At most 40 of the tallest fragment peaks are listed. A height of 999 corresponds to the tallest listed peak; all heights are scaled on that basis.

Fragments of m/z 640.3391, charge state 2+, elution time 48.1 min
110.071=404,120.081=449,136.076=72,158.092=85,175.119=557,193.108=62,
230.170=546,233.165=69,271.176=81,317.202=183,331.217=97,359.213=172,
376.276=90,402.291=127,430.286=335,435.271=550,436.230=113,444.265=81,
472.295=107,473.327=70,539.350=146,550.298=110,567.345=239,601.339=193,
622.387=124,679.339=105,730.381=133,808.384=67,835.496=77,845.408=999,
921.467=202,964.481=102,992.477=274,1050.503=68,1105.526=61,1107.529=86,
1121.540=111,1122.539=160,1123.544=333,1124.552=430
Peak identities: imm(F) = 120.081 | y1-NH3 = 158.092 | y1 = 175.119 | tag ion = 230.170 | y2-NH3 = 271.176 | a1 = 331.217 | b1 = 359.213 | y3 = 435.271 | b2 = 472.295 | y4 = 550.298 | b3 = 601.339 | y5 = 679.339 | b4 = 730.381 | y6 = 808.384 | b5 = 845.408 | y7 = 921.467 | a6 = 964.481 | b6 = 992.477
Hits:
1) [TMT6plex]-ELEEDFIR, probability 0.99
Elemental formula: C54[13C]4H91N12[15N]O19; Calculated mass: 1278.6659 Da; Intensity explained: 58%; Cleavages seen: 7 of 7; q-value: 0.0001; Source protein: Coactosin-like protein (Cotl1, Q9CQI6); Species: Mus musculus; Order taken from the database: none

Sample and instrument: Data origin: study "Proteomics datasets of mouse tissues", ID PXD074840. Origin (species): Mus musculus. Conditions of this sample: strain: C57BL/6N; sex: male and female mixed in TMT set. Enzyme: trypsin. Tandem mass spectra were obtained on Orbitrap Exploris 240 by means of HCD fragmentation.